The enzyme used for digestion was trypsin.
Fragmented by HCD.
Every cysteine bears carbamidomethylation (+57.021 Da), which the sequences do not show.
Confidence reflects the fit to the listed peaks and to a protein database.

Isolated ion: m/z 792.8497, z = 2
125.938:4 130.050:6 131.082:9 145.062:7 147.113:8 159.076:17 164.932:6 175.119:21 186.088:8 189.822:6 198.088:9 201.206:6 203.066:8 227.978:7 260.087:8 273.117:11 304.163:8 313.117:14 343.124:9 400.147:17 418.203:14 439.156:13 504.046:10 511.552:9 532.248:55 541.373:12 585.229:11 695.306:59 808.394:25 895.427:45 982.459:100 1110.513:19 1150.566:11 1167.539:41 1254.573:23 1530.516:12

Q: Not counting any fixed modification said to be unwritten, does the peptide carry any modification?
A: No.

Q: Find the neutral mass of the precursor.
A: Computed: 1583.685 Da. Method: (m/z − 1.00728) × 2.

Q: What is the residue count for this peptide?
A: A total of 15 residues.

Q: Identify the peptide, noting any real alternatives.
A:
1. GTGDSGQSSLYNNER (confidence 99%)

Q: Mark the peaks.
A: y(1) = 175.119 | y(2) = 304.163 | y(3) = 418.203 | y(4) = 532.248 | y(5) = 695.306 | y(6) = 808.394 | y(7) = 895.427 | y(8) = 982.459 | y(9) = 1110.513 | y(10) = 1167.539 | y(11) = 1254.573 | b(2) = 159.076 | b(3)-18 = 198.088 | b(4)-18 = 313.117 | b(5)-18 = 400.147 | b(7)-18 = 585.229 | a(2) = 131.082 | int. SG = 145.062 | int. GQ = 186.088 | int. DS = 203.066 | int. GDS = 260.087

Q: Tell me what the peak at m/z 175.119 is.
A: m/z 175.119 corresponds to y(1), i.e. the last residue (R), charge 1+.

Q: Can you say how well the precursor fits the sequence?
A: Against the calculated m/z of 792.8479, the error is +2.3 ppm.

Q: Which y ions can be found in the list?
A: y1, y2, y3, y4, y5, y6, y7, y8, y9, y10 and y11.

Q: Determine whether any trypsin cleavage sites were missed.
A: It has none.